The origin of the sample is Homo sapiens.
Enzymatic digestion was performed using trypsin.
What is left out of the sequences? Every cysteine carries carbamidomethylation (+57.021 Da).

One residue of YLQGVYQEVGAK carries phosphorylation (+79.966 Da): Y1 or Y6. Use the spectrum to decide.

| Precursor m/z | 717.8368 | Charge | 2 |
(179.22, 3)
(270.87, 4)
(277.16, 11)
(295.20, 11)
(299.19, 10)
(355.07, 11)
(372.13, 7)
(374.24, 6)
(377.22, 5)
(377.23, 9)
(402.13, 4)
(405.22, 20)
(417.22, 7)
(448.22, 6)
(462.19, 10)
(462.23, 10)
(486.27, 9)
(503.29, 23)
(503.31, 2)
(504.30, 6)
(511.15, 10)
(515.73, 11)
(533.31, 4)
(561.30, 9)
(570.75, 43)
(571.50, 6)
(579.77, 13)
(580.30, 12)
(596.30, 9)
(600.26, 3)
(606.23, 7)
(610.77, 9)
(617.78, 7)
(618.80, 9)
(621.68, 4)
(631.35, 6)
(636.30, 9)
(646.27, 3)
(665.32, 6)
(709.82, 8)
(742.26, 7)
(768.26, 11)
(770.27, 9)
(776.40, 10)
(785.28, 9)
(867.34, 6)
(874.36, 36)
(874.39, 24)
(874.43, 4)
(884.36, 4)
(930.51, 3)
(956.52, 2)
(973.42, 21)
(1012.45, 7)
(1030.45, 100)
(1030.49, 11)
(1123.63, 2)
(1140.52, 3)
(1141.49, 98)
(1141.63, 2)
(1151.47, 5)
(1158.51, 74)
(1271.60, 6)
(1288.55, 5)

Judged by y7+ at 874.36, y9+ at 1030.45 and y10+ at 1158.51, the fit is to Y6 and not to Y1. Modified at Y6: YLQGVY(+79.97)QEVGAK.

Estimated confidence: 99%
Matched peaks:
| m/z | ion |
|---|---|
| 1030.45 | y9+ |
| 1141.49 | y10-NH3+ |
| 1158.51 | y10+ |
| 570.75 | y10-H2O++ |
| 874.36 | y7+ |
| 503.29 | y5+ |
| 973.42 | y8+ |
| 405.22 | b3+ |
| 277.16 | b2+ |
| 515.73 | y9++ |
| 462.23 | b4+ |
| 636.30 | y11++ |
| 561.30 | b5+ |
| 1012.45 | y9-H2O+ |
| 631.35 | y6+ |
| 374.24 | y4+ |
| 1271.60 | y11+ |
| 377.22 | a3+ |
| 1288.55 | b11+ |
| 1140.52 | y10-H2O+ |